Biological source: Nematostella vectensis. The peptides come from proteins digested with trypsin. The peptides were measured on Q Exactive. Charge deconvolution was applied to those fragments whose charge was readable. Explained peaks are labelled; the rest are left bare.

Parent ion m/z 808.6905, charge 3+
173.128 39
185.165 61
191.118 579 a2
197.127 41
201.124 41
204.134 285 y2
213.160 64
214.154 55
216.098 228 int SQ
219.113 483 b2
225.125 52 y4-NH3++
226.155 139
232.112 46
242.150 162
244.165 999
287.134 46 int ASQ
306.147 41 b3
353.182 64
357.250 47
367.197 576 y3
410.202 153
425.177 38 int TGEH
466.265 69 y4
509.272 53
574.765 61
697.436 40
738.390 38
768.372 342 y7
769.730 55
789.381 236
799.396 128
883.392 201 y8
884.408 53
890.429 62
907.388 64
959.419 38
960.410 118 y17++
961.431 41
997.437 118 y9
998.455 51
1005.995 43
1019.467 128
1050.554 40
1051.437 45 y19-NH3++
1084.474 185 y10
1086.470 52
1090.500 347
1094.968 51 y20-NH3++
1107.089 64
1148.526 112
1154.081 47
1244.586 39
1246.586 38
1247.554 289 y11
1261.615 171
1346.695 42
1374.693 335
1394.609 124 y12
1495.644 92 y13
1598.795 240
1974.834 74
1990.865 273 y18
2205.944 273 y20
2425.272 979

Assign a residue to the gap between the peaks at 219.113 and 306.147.
The residue mass of serine (S) is 87.032, which matches the gap of 87.034.

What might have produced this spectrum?
FASQATGEHTFYSNN[+0.9840]GNMVYGK, probability 98%

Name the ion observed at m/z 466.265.
The peak at m/z 466.265 is assigned to y4, which represents the last 4 residues (VYGK), charge 1+.

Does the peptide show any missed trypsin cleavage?
None were missed.

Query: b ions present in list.
b2 and b3.

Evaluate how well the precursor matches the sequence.
From the calculated m/z, 808.6902, an error of +0.3 ppm follows.